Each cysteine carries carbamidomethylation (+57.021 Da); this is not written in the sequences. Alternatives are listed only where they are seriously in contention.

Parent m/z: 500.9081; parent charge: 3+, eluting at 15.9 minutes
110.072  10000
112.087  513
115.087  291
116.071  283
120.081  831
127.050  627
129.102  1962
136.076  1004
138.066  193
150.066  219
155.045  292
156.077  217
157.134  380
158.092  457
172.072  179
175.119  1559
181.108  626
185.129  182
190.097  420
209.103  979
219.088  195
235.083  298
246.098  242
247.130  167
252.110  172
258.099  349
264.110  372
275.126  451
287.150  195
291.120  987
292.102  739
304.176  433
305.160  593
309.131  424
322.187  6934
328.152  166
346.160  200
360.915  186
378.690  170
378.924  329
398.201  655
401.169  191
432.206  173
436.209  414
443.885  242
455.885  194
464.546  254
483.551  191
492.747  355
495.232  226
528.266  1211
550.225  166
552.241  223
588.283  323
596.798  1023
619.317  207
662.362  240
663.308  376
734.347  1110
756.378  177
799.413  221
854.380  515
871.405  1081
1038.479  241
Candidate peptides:
1. GNHHALYRDDFR, 99%
Modifications: none
Formula: C65H93N23O19
Intensity explained: 77%
Bonds covered: 8 of 11
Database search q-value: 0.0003
Precursor neutral mass: 1499.702 Da
Stretches of unproven order: G1-N2, Y7-R8
Labelled peaks:
110.072  10000 [immonium H]
112.087  513 [immonium R-NH3]
115.087  291 [none]
116.071  283 [none]
120.081  831 [immonium F]
127.050  627 [none]
129.102  1962 [none]
136.076  1004 [immonium Y]
138.066  193 [none]
150.066  219 [none]
155.045  292 [b2-NH3]
156.077  217 [none]
157.134  380 [int AL-CO]
158.092  457 [y1-NH3]
172.072  179 [b2]
175.119  1559 [y1]
181.108  626 [int HA-CO]
185.129  182 [int AL]
190.097  420 [none]
209.103  979 [int HA]
219.088  195 [none]
235.083  298 [none]
246.098  242 [none]
247.130  167 [int HH-CO]
252.110  172 [int NH]
258.099  349 [none]
264.110  372 [none]
275.126  451 [int HH]
287.150  195 [none]
291.120  987 [b3-H2O]
292.102  739 [b3-NH3]
304.176  433 [y2-H2O]
305.160  593 [y2-NH3]
309.131  424 [b3]
322.187  6934 [y2]
328.152  166 [none]
346.160  200 [y5-NH3++]
360.915  186 [none]
378.690  170 [none]
378.924  329 [none]
398.201  655 [y9+++]
401.169  191 [none]
432.206  173 [none]
436.209  414 [y6++]
443.885  242 [y10+++]
455.885  194 [none]
464.546  254 [none]
483.551  191 [none]
492.747  355 [y7++]
495.232  226 [p-NH3+++]
528.266  1211 [y8++]
550.225  166 [int YRDD]
552.241  223 [y4]
588.283  323 [y9-NH3++]
596.798  1023 [y9++]
619.317  207 [none]
662.362  240 [none]
663.308  376 [none]
734.347  1110 [none]
756.378  177 [none]
799.413  221 [none]
854.380  515 [y6-NH3]
871.405  1081 [y6]
1038.479  241 [none]

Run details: Taxonomy: Rattus rattus. Experimental condition: material: limb bone; extract: acid-insoluble guanidine hydrochloride extract. Enzymatic digestion was performed using trypsin. These spectra were measured on Q Exactive HF.